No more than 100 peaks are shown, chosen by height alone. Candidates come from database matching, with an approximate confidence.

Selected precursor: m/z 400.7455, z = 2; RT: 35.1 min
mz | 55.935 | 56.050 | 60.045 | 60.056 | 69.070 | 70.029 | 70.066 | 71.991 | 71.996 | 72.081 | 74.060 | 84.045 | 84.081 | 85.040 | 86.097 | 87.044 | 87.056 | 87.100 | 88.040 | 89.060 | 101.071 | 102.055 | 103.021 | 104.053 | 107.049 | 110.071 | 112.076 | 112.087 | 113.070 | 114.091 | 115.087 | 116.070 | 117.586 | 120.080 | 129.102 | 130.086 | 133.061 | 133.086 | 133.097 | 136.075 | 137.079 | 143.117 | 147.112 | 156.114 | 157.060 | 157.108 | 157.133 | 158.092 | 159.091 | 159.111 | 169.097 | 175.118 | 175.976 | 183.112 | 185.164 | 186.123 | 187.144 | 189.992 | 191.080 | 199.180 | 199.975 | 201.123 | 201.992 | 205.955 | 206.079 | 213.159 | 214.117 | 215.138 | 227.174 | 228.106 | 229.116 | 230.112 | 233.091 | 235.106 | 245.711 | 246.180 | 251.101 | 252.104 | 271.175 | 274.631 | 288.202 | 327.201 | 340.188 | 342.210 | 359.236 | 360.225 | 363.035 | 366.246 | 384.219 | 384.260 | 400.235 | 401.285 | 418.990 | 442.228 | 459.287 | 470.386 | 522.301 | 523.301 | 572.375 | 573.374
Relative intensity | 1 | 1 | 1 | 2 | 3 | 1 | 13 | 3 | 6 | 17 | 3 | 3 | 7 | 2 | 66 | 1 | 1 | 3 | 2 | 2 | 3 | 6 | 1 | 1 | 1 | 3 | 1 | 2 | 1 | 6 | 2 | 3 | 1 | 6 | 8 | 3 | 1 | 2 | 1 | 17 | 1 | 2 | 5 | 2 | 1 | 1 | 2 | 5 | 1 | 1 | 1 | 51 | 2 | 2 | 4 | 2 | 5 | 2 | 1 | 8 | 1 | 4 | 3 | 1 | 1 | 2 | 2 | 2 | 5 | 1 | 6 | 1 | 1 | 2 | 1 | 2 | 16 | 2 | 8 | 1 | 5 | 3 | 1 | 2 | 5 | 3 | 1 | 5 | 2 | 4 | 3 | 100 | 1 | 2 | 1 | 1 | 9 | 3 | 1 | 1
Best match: IDLVNVK 98%
Precursor error: -4.9 ppm
Intensity explained: 26%
Bond coverage: 5 of 6
Source protein: EfeO-type cupredoxin-like domain-containing protein (NITMOv2_3898, A0A0K2GH47)
Location: 70-76
Protein's organism: Nitrospira moscoviensis
Marked peaks: y1 (147.112); y2 (246.180); y3 (360.225); y4 (459.287); y5 (572.375); b2 (229.116); y1-H2O (129.102); y1-NH3 (130.086); y3-H2O (342.210); a2 (201.123); internal-LVN (327.201); internal-DLVN (442.228); imm(V) (72.081); imm(K-NH3) (84.081); imm(L/I) (86.097); imm(N) (87.056); imm(D) (88.040); imm(L/I) 13C (87.100)

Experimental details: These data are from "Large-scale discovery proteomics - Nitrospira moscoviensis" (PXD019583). Organism(s): Nitrospira moscoviensis. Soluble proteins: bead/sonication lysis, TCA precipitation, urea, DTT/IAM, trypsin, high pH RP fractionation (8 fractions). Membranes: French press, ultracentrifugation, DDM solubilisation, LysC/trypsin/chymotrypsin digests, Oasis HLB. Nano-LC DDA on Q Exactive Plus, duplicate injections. Experimental condition: run type: fraction series; strain: M-1; genome: NZ_CP011801.1; material: cells; medium: NOB mineral salts medium with nitrite; setting: membrane bioreactor, steady state; extract: soluble protein fraction, high pH reversed-phase fractionated; fraction: high pH fraction 3. Digest: trypsin.